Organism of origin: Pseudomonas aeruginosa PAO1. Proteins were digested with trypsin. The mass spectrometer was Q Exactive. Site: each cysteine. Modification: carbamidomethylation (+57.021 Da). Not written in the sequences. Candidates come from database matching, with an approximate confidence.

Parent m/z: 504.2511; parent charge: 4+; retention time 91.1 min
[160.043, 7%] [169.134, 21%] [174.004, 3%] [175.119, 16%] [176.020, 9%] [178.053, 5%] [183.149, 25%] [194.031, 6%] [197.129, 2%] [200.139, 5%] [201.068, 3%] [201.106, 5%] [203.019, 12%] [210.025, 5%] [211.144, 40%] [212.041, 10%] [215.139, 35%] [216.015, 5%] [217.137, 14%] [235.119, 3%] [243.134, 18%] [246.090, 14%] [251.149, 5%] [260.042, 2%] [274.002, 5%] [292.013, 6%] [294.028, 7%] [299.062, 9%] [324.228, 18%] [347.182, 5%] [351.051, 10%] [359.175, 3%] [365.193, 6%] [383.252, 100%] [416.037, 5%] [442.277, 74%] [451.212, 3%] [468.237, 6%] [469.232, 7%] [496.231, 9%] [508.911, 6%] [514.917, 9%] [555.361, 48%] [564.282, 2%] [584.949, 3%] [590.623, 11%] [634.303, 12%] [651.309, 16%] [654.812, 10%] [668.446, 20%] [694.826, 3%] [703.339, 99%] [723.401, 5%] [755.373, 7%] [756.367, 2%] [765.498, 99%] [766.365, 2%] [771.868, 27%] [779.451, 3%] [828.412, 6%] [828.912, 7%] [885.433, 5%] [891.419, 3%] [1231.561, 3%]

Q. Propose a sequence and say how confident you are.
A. IMNIHPGVTREDSPYER
Match confidence: 99%

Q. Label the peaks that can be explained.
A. 175.119: y1, 217.137: a2, 359.175: b3, 365.193: int(NIH), 469.232: y12³⁺, 496.231: int(MNIH), 514.917: y13³⁺, 564.282: y4, 590.623: y15³⁺, 634.303: y16³⁺, 651.309: y5, 654.812: y11²⁺, 694.826: y12-NH3²⁺, 703.339: y12²⁺, 771.868: y13²⁺, 828.412: y14²⁺, 828.912: y14²⁺ M+1, 885.433: y15²⁺

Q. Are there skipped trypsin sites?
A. 1, after R10.

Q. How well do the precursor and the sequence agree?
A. The theoretical value, m/z 504.2507, yields a relative error of +0.7 ppm.

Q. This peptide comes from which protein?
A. phosphoribosylglycinamide formyltransferase 1 (pvdF, Q9I184), residues 166 to 182.